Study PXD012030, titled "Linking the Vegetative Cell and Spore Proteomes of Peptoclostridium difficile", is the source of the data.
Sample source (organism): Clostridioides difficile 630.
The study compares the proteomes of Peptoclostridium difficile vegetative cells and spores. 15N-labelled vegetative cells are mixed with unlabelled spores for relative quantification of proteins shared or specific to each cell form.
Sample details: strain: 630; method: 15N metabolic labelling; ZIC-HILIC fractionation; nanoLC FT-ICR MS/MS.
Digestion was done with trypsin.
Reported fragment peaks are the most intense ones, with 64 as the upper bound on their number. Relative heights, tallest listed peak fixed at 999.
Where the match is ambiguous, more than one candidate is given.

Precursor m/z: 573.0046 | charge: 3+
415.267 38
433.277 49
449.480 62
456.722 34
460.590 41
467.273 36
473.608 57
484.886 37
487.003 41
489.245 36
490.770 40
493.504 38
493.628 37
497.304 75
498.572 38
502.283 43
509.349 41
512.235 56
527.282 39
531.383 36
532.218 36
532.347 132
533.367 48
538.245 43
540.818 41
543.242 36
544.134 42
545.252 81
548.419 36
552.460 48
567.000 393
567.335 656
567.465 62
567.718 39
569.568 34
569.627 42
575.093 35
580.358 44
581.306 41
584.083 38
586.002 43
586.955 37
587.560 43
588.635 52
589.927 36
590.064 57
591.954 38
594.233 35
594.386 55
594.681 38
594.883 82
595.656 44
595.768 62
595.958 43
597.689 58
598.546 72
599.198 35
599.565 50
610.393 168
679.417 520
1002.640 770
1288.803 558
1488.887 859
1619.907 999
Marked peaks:
m/z 433.277: y4+
m/z 532.347: y5+ +V
m/z 679.417: y6+ +F
m/z 1002.640: y9+ +PIL
m/z 594.386: y11++ +GK
m/z 1288.803: y12+ +T
m/z 1488.887: y14+ +AE
m/z 415.267: y4-H2O+
m/z 512.235: b5-H2O+
m/z 567.000: precursor-H2O+++
m/z 567.335: precursor-H2O+++ 13C
Candidate sequences:
1. EVAETGKPILFVGTKK (90%)
Modifications: none | Formula: C79H133N19O23 | Precursor mass error: +5.7 ppm | Intensity explained: 54% | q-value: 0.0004 | Measured neutral mass: 1715.992 Da